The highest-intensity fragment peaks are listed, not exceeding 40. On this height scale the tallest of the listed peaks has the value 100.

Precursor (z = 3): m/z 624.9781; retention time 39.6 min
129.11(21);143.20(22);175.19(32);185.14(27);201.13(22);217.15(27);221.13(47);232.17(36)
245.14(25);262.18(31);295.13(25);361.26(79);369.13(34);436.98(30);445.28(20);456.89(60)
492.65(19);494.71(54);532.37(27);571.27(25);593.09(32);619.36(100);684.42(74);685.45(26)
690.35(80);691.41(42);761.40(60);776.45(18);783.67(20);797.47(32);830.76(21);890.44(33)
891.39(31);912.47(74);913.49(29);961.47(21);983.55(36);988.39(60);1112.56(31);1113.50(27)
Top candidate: VDREALLDAEAASYHGR (secure, 99%)
Formula: C79H125N25O28
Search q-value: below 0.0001
Protein match: Phosphogluconate dehydratase (edd, A0QP89)
Protein positions: 205-221
Observed mass: 1871.912 Da
Stretches of unproven order: V1-A5
What each peak is: 175.19 (y1), 185.14 (y3 2+), 232.17 (y2), 369.13 (y3), 456.89 (b8 2+), 492.65 (b9 2+), 532.37 (y4), 571.27 (b5), 619.36 (y5), 684.42 (b6), 685.45 (b6 13C), 690.35 (y6), 691.41 (y6 13C), 761.40 (y7), 797.47 (b7), 890.44 (y8), 912.47 (b8), 913.49 (b8 13C), 961.47 (y9), 983.55 (b9), 1112.56 (b10), 1113.50 (b10 13C)

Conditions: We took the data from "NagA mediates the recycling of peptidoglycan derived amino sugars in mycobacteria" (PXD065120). The biological source of the sample is Mycolicibacterium smegmatis. Conditions of this sample: material: whole cells; medium: Middlebrook 7H9; time: mid-exponential phase (OD600 0.8); genotype: wild type. Digestion: trypsin. Which instrument? Orbitrap Fusion. Low-resolution MS/MS; allow 0.5 m/z on fragment masses.